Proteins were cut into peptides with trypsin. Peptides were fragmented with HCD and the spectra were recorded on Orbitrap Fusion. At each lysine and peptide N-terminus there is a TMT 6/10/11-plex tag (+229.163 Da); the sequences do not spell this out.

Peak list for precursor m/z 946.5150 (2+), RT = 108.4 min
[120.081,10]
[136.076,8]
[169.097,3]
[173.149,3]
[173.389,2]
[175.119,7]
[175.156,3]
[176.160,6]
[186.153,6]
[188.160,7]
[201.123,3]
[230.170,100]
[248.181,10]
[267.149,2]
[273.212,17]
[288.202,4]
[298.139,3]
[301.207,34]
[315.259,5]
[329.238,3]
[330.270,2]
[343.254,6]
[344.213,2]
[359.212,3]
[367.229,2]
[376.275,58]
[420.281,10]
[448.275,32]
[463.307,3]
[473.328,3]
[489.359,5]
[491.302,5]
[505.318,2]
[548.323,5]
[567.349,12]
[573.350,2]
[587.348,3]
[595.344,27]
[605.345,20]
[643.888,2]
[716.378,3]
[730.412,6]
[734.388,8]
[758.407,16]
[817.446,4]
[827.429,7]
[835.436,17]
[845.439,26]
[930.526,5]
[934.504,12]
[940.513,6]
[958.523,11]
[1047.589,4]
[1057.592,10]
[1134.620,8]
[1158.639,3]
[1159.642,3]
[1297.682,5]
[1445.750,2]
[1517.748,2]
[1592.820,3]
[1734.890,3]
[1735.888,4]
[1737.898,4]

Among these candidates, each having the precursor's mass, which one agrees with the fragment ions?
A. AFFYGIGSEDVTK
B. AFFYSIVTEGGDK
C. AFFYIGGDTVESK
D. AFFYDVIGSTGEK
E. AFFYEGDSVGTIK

Candidate B.

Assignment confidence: 0.99
Marked peaks: {"y1": 376.28, "y2": 491.30, "y3": 548.32, "y4": 605.35, "y5": 734.39, "y6": 835.44, "y7": 934.50, "y8": 1047.59, "y9": 1134.62, "y10": 1297.68, "b1": 301.21, "b2": 448.28, "b3": 595.34, "b4": 758.41, "b5": 845.44, "b6": 958.52, "b7": 1057.59, "b8": 1158.64, "y5-H2O": 716.38, "b5-H2O": 827.43, "b6-H2O": 940.51, "a1": 273.21, "a2": 420.28, "a3": 567.35, "a4": 730.41, "a5": 817.45, "a6": 930.53, "SI internal": 201.12, "imm(F)": 120.08, "imm(Y)": 136.08, "cleaved tag": 230.17, "b8 M+1": 1159.64}